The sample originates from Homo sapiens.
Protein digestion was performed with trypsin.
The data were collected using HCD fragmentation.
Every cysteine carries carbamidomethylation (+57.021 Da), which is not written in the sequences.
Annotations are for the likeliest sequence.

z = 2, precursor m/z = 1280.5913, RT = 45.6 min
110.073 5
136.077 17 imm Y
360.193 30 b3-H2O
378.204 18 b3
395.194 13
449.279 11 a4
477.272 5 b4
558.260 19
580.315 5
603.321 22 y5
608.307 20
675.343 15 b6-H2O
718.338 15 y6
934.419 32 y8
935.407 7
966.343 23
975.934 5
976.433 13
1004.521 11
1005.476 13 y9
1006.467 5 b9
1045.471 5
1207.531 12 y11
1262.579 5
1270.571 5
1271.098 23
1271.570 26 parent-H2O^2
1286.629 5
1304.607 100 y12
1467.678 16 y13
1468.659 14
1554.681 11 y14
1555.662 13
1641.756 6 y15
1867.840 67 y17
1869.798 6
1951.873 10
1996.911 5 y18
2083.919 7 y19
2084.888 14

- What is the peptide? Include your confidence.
  LTYVSEPESSYPTTATDDALEDR
Probability: 99%
Other candidates: none

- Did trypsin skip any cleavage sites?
  The peptide contains none.

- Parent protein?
  Centrosomal protein of 192 kDa (CEP192, Q8TEP8), residues 1040 to 1062.

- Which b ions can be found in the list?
  b3, b4 and b9.

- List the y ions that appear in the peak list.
  y5, y6, y8, y9, y11, y12, y13, y14, y15, y17, y18 and y19.